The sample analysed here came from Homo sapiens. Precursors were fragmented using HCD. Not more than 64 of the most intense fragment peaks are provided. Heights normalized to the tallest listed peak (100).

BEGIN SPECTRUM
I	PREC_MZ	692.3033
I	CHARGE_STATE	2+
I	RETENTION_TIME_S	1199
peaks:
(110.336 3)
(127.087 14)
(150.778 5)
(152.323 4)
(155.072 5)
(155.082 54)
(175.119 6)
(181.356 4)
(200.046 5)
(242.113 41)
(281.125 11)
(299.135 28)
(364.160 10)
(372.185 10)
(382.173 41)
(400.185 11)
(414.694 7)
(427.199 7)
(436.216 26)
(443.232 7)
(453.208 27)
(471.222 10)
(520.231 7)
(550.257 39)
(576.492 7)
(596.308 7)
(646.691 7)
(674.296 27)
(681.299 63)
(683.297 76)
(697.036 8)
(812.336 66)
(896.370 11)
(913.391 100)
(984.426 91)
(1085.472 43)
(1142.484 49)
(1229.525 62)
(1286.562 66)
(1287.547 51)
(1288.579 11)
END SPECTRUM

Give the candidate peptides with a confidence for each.
PGSGTATMMNSSSR
Estimated probability: 99%

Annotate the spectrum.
[(127.087, "a2"), (155.082, "b2"), (175.119, "y1"), (242.113, "b3"), (281.125, "b4-H2O"), (299.135, "b4"), (372.185, "a5"), (382.173, "b5-H2O"), (400.185, "b5"), (436.216, "y4"), (453.208, "b6-H2O"), (471.222, "b6"), (550.257, "y5"), (681.299, "y6"), (683.297, "prec-H2O++"), (812.336, "y7"), (896.370, "y8-NH3"), (913.391, "y8"), (984.426, "y9"), (1085.472, "y10"), (1142.484, "y11"), (1229.525, "y12"), (1286.562, "y13")]

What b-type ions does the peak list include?
b2, b3, b4, b5 and b6.

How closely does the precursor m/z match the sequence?
The theoretical value, m/z 692.3032, yields a relative error of +0.1 ppm.

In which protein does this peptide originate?
Transport and Golgi organization protein 1 homolog (MIA3, Q5JRA6), residues 1729 to 1742.